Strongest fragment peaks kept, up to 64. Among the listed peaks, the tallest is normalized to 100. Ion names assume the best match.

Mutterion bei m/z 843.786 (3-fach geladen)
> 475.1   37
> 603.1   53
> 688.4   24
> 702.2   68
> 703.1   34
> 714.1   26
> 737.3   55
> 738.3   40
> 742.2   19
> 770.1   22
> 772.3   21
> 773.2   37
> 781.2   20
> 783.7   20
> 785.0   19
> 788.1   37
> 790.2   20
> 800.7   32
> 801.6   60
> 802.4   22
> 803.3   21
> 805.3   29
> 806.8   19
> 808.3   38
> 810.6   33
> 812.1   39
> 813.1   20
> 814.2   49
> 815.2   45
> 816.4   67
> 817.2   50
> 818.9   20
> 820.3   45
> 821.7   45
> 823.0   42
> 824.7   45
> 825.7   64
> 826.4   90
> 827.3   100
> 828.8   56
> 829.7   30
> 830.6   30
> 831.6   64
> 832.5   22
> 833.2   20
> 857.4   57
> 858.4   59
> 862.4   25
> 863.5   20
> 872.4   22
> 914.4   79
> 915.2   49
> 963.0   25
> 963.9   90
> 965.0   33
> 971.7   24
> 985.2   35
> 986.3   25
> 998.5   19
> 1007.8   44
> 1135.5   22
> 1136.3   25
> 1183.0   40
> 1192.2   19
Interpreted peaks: 475.1 = y4 | 603.1 = y5 | 702.2 = y6 | 985.2 = y9 | 772.3 = y15 2+ | 971.7 = y19 2+ | 788.1 = b8 | 737.3 = b15 2+ | 773.2 = b16 2+ | 801.6 = b17 2+ | 914.4 = b19 2+ | 963.9 = b20 2+ | 1135.5 = b23 2+ | 862.4 = y17-H2O 2+ | 770.1 = b8-H2O | 703.1 = y6 iso1
Best hit: EGVC[+57.0215]AASLPTTMGVVAGLLVQNTLK (high, 90%)
Modified residues: carbamidomethylation on C4
Chemical formula: C109H189N29O35S2
Calculated monoisotopic mass: 2528.3342 Da
Intensity explained: 28%
Bonds covered: 10 of 24
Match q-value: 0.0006
Order taken from the database: E1-A6, S7-L8, P9-T10, T11-V15, N22-T23, L24-K25

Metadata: Proteins were digested with trypsin. Tandem mass spectra were obtained by CID. MS2 resolution: low (0.5 m/z tolerance).